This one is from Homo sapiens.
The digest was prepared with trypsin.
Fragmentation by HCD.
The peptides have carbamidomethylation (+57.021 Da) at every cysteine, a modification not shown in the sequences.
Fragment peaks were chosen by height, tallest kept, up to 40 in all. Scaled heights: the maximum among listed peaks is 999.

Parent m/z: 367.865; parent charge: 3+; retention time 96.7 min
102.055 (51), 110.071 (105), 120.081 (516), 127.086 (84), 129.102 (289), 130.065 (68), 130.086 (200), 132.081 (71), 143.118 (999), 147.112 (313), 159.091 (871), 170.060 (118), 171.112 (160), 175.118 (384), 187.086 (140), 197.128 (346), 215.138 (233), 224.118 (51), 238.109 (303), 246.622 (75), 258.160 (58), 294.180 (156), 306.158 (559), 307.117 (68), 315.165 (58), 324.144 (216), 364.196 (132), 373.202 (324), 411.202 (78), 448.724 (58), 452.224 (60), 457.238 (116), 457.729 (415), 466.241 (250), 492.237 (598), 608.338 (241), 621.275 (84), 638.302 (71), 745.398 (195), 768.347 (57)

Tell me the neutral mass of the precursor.
The calculation (m/z − 1.00728) × 3 returns 1100.573 Da.

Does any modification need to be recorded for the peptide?
None to report.

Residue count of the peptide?
9 residues long.

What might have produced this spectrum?
AVWHTNVFK, firm

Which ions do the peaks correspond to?
147.112: y1
294.180: y2
197.128: y3²⁺
608.338: y5
745.398: y6
373.202: y6²⁺
466.241: y7²⁺
171.112: b2
129.102: y1-H2O
130.086: y1-NH3
364.196: y6-H2O²⁺
457.238: y7-H2O²⁺
457.729: y7-NH3²⁺
143.118: a2
315.165: internal TNV
324.144: internal WH
452.224: internal HTNV
110.071: H immonium
120.081: F immonium
159.091: W immonium